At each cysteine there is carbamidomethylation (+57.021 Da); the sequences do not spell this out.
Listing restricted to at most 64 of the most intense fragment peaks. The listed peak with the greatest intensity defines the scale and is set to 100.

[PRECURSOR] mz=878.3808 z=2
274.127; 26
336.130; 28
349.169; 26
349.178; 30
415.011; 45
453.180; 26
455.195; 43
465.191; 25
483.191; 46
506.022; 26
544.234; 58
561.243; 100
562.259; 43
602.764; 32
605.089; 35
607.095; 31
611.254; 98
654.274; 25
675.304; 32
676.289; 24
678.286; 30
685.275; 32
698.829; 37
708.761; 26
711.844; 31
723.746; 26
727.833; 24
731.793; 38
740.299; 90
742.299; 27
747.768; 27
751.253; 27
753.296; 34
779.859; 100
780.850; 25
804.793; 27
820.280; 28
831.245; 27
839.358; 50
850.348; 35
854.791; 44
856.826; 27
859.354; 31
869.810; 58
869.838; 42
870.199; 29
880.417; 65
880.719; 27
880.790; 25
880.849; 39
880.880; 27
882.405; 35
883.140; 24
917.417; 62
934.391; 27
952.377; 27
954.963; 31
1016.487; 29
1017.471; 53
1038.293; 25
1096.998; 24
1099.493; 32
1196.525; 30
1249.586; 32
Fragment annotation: 336.130 b3, 349.169 y3, 465.191 b4-H2O, 483.191 b4, 544.234 y5-NH3, 561.243 y5, 611.254 b5, 675.304 y6, 740.299 b6, 753.296 b13-NH3^2+, 839.358 b7, 917.417 y8, 1016.487 y9
Assignment: [Glu->pyro-Glu]-ESHFQEVLENPDDSK
Posterior probability: 0.35

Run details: Sample details: organism: Macaca fascicularis; material: sperm. Enzymatic digestion was performed using trypsin. The mass spectrometer used for acquisition was timsTOF Pro.